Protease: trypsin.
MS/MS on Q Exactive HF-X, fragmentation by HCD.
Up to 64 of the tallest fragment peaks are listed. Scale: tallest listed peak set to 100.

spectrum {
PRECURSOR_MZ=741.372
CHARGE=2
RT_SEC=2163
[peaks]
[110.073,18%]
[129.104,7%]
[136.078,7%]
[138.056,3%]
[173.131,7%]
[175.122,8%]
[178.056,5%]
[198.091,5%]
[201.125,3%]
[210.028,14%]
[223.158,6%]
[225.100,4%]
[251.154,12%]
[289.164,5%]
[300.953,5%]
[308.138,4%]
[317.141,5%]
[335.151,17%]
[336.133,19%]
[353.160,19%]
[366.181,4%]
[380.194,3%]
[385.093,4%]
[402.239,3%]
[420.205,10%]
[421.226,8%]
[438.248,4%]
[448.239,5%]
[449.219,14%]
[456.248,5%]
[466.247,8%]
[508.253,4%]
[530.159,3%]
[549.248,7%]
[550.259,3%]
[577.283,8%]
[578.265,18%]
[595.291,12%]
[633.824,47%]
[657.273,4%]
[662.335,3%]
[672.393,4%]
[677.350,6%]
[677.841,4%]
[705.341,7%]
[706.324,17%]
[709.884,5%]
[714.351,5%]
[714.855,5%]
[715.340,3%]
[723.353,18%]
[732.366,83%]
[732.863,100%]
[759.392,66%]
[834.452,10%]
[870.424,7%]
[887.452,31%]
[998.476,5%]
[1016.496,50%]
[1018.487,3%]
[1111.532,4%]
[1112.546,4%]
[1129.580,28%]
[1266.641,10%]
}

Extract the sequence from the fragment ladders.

Precursor m/z 741.372, charge 2+, neutral mass 1480.729 Da.

y series read C-terminus first; origin at water plus a proton (19.018):
y1 175.122: +156.104 = R
y2 289.164: +114.042 = N
y3 420.205: +131.041 = M
y4 549.248: +129.043 = E
y5 662.335: +113.087 = L/I
y6 759.392: +97.057 = P
y7 887.452: +128.060 = Q
y8 1016.496: +129.044 = E
y9 1129.580: +113.084 = L/I
y10 1266.641: +137.061 = H
From the last y ion up to MH+: 215.10 = possibly N + T, or Q + S (order not shown)

The b-ion series, read from the N-terminus, with a start of 1.007 (one proton):
b? 353.160: +352.153 = a gap, left open
b? 466.247: +113.087 = L/I
b? 595.291: +129.044 = E
b? 723.353: +128.062 = Q

The steps fix [215.10 Da]HLEQPLEMNR, where a mass stands for residues that they leave open. L stands for leucine or isoleucine, which have the same mass.

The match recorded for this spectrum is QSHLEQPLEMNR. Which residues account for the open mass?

215.10: QS, 215.091 by calculation
Total: 1480.709 Da calculated, 1480.729 Da from the precursor.

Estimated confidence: secure
Identified fragments: 732.863 p-NH3++, 732.366 p-H2O++, 759.392 y6, 1016.496 y8, 633.824 y10++, 887.452 y7, 1129.580 y9, 336.133 b3-NH3, 353.160 b3, 578.265 b5-NH3, 110.073 H immonium, 723.353 b6, 335.151 b3-H2O, 706.324 b6-NH3, 449.219 b4-NH3, 251.154 int(HL), 595.291 b5, 420.205 y3, 1266.641 y10, 466.247 b4, 577.283 b5-H2O, 175.122 y1, 549.248 y4, 705.341 b6-H2O, 870.424 y7-NH3, 677.350 y11++, 223.158 int(HL-CO), 198.091 b2-H2O, 448.239 b4-H2O, 998.476 y8-H2O, 289.164 y2, 225.100 int(SH), 1112.546 y9-NH3, 438.248 a4, 662.335 y5, 380.194 y6++